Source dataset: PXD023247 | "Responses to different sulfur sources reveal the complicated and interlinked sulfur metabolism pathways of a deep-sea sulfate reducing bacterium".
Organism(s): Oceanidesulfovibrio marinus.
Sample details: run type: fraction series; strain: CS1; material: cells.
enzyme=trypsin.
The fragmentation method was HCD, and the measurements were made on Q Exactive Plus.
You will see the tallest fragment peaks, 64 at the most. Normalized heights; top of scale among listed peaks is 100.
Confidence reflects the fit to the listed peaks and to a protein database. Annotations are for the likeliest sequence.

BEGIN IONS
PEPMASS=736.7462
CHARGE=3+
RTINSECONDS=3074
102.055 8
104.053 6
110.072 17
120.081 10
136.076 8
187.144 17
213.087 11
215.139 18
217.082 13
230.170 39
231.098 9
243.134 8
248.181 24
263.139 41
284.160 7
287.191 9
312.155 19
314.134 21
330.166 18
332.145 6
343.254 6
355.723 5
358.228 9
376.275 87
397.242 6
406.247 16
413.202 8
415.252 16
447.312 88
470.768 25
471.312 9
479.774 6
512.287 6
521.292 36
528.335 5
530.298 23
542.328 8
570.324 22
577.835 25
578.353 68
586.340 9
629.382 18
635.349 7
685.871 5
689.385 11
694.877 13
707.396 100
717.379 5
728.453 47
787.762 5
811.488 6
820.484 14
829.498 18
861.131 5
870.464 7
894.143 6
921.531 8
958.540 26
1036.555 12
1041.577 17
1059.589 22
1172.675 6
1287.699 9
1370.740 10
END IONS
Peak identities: E immonium (102.055); M immonium (104.053); internal TL-CO (187.144); internal TE-H2O (213.087); internal TL (215.139); internal DT (217.082); cleaved tag (230.170); internal TE (231.098); internal IE (243.134); internal VTE-H2O (312.155); internal TET-H2O (314.134); internal VTE (330.166); internal TET (332.145); b1 (358.228); y1 (376.275); y2 (447.312); b2 (471.312); b3 (528.335); y3 (578.353); b4 (629.382); y4-H2O (689.385); y4 (707.396); b5 (728.453); b6-H2O (811.488); y5 (820.484); b6 (829.498); y6 (921.531); b7 (958.540); y7 (1036.555); b8-H2O (1041.577); b8 (1059.589); b9 (1172.675); b10 (1287.699); b11-H2O (1370.740)
Putative peptide: [+229.1629]-QIGTVTETLDTIEMAK[+229.1629], 99%
PTMs: a TMT 6/10/11-plex tag on the N-terminus and a TMT 6/10/11-plex tag on K16; Formula: C90[13C]8H168N20[15N]2O32S; Theoretical neutral mass: 2207.2125 Da; Precursor error: +1.9 ppm; Cleavages seen: 15 of 15; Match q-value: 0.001; Protein match: Enolase (eno, A0A6P1ZJP1); Observed mass: 2207.217 Da; Specificity: one end was not made by the enzyme